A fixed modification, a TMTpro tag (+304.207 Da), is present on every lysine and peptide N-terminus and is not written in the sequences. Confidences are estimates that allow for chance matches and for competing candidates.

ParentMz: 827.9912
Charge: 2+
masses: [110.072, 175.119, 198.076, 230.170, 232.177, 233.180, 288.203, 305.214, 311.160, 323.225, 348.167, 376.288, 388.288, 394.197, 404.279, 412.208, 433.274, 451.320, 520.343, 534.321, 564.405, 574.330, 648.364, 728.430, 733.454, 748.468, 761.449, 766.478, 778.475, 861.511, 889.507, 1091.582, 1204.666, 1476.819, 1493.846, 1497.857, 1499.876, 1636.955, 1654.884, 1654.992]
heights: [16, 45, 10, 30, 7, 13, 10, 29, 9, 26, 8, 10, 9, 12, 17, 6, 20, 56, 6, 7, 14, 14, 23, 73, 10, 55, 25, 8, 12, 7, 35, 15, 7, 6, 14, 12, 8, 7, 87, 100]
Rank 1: QTNLQW(ox)IK 90%
Elemental formula: C63[13C]14H125N15[15N]4O20; Mass error: -1.3 ppm; Cleavages seen: 7 of 7; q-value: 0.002; Taxon: Homo sapiens; Neutral mass: 1653.968 Da
Peak annotations: whole tag (305.214), b1 (433.274), y1 (451.320), b2 (534.321), y2 (564.405), b3 (648.364), a4 (733.454), y3-H2O (748.468), b4 (761.449), y3 (766.478), a5 (861.511), b5 (889.507), b6 (1091.582), b7 (1204.666)

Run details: The sample comes from Homo sapiens. For digestion, trypsin was used. Acquired on Q Exactive HF-X. The peak lists were processed by MaxQuant, which moves fragments of known charge to their 1+ m/z.